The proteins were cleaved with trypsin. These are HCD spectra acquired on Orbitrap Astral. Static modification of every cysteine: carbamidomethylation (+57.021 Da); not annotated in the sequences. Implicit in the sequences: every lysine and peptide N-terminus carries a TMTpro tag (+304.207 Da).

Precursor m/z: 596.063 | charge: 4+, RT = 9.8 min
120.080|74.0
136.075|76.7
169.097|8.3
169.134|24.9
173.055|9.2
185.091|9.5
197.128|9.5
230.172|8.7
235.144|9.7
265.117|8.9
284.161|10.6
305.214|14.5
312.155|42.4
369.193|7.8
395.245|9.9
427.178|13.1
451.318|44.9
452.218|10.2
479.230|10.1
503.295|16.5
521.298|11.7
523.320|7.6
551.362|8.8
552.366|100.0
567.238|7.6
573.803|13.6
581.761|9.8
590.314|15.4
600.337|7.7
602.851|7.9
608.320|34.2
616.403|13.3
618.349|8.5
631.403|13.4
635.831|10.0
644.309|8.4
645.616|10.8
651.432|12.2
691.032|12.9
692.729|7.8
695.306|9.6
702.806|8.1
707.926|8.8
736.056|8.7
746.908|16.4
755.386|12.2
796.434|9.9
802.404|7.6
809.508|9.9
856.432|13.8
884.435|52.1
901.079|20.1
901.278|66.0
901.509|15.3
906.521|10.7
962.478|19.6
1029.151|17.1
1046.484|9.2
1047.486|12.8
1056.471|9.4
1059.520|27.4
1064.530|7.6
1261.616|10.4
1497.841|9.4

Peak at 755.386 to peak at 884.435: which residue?
Between the peaks lies a gap of 129.049, matching glutamate (E), for which the residue mass is 129.043.

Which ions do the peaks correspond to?
immonium F 120.08, immonium Y 136.08, int PV-CO 169.13, int DG 173.06, int PV 197.13, tag ion 305.21, int VDP 312.16, y1 451.32, y7-H2O 2+ 503.30, b2 521.30, y2 552.37, b3-H2O 590.31, b3 608.32, y9 2+ 618.35, y3 651.43, b4 755.39, y5 809.51, a5 856.43, b5 884.44, y6-H2O 906.52, b6 1047.49, b8 1261.62, y11 1497.84

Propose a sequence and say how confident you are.
TDSFEYVDPVDGTVTK - high

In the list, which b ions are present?
b2, b3, b4, b5, b6 and b8.

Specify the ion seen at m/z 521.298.
The ion observed at m/z 521.298 is b2. It represents the first 2 residues (TD), charge 1+.

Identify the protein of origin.
Phosphoglucomutase-like protein 5 (PGM5, Q15124), residues 476 to 491.

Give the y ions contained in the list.
y1, y2, y3, y5, y9 and y11.